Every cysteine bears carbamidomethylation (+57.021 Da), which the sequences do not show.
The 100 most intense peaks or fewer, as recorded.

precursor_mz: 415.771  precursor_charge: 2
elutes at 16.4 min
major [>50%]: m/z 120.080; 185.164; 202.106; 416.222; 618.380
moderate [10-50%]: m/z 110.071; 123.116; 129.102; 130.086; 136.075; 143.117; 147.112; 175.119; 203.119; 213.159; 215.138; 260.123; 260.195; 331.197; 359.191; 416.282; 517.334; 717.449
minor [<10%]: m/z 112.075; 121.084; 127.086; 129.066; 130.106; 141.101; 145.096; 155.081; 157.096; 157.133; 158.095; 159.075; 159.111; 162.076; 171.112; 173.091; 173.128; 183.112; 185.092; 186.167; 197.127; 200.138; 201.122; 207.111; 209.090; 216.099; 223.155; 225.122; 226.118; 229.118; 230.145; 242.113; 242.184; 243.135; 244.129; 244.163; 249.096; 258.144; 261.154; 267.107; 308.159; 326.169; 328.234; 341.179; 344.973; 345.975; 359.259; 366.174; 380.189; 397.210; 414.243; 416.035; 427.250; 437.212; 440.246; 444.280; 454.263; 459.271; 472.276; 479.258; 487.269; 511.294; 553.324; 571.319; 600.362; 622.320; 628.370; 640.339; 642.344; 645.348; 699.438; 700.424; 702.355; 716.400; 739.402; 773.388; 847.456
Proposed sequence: LVTTGVLK [firm, 99%]
Molecular formula: C38H71N9O11; Calculated monoisotopic mass: 829.5273 Da; Matched intensity: 44%; Backbone bonds with an ion: 6 of 7; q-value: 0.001
Ion assignments:
129.102  y1-H2O
130.086  y1-NH3
130.106  y1-H2O isotope
147.112  y1
185.164  a2
186.167  a2 isotope
213.159  b2
242.113  internal TTG-H2O
242.184  y2-H2O
258.144  internal TGV
260.123  internal TTG
260.195  y2
359.191  internal VTTG
359.259  y3
444.280  a5
454.263  b5-H2O
472.276  b5
517.334  y5
553.324  b6-H2O
600.362  y6-H2O
618.380  y6
699.438  y7-H2O
700.424  y7-NH3
717.449  y7

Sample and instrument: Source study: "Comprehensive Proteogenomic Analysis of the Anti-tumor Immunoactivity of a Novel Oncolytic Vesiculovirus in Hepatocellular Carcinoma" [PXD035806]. Organism of origin: Mus musculus. Sample details: extract: FFPE tissue, SDS lysis, FASP trypsin digestion. The protease here was trypsin. What were the spectra measured on? Orbitrap Exploris 480.